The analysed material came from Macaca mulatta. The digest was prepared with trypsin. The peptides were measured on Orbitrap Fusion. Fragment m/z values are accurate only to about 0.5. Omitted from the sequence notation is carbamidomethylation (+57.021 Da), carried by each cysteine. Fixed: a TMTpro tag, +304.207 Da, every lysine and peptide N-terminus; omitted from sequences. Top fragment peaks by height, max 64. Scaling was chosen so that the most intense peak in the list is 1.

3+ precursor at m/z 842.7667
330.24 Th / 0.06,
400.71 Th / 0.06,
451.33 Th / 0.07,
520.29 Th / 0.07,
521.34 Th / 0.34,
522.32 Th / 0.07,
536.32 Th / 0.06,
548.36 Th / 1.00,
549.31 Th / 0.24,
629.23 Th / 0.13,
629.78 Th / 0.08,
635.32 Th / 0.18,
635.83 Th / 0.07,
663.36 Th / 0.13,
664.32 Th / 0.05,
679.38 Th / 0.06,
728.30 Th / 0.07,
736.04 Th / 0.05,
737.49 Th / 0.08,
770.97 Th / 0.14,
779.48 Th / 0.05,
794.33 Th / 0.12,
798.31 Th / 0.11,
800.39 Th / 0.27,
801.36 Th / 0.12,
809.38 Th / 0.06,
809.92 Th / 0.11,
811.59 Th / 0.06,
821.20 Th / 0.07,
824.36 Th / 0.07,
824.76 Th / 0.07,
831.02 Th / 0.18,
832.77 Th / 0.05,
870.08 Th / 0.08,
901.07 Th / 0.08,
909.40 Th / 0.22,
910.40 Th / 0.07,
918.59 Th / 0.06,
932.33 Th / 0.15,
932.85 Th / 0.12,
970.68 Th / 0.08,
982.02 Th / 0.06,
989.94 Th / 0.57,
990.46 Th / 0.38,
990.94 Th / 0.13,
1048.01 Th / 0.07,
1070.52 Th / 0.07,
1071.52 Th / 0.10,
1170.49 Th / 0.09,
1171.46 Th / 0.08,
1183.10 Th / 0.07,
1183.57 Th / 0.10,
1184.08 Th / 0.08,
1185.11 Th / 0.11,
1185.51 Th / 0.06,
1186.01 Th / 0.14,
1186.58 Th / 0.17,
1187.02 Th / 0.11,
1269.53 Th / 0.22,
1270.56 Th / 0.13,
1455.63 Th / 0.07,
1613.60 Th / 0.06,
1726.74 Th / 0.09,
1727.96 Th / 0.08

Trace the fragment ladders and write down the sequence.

With a charge of 3+, the precursor at m/z 842.7667 amounts to 2525.278 Da as a neutral molecule.

y series, read from the C-terminus, starting from water plus a proton (19.018):
y1 451.33: +432.31 = K(+304.21)
y2 548.36: +97.03 = P
y3 663.36: +115.00 = D
y4 800.39: +137.03 = H
y6 970.68: +170.29 = perhaps A + V, or G + L/I (order unknown)
y7 1071.52: +100.84 = T
Whole peptide (MH+) minus the last y ion: 1454.77 = an unread stretch

We read the b series from the N-terminus, starting from a proton (1.007):
b2 521.34: +520.33 = perhaps D + T, or E + S, after taking off the terminal +304.21 (order unknown)
b4 679.38: +158.04 = perhaps A + S, or G + T (order unknown)
b5 794.33: +114.95 = D
b6 909.40: +115.07 = D
b8 1170.49: +261.09 = perhaps C(+57.02) + T, or F + N, or M(+15.99) + N (order unknown)
b9 1269.53: +99.04 = V
b10 1455.63: +186.10 = W
b12 1613.60: +157.97 = perhaps A + S, or G + T (order unknown)
b13 1726.74: +113.14 = L/I

From b 1613.60, y 970.68 and the neutral mass: 56.99 = G

Partial sequence: <520.33><158.04>DD<261.09>VWTGLHDPK. L = Leu or Ile.

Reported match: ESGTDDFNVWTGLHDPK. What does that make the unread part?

520.33: (tmtpro)-ES, 520.282 by calculation
158.04: GT, 158.069 by calculation
261.09: FN, 261.111 by calculation
The peptide's calculated mass is 2525.268 Da.

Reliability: very high
Peak labels: y(4)++ at 400.71, y(1)+ at 451.33, b(2)+ at 521.34, b(2)+ 13C at 522.32, y(7)++ at 536.32, y(2)+ at 548.36, y(2)+ 13C at 549.31, y(8)++ at 629.23, b(9)++ at 635.32, y(3)+ at 663.36, y(3)+ 13C at 664.32, b(4)+ at 679.38, b(10)++ at 728.30, y(10)++ at 736.04, b(5)+ at 794.33, b(12)-H2O++ at 798.31, y(4)+ at 800.39, y(4)+ 13C at 801.36, y(11)++ at 809.92, b(6)+ at 909.40, b(6)+ 13C at 910.40, b(14)++ at 932.33, y(6)+ at 970.68, b(15)++ at 989.94, y(7)+ at 1071.52, b(8)+ at 1170.49, b(8)+ 13C at 1171.46, b(9)+ at 1269.53, b(9)+ 13C at 1270.56, b(10)+ at 1455.63, b(12)+ at 1613.60, b(13)+ at 1726.74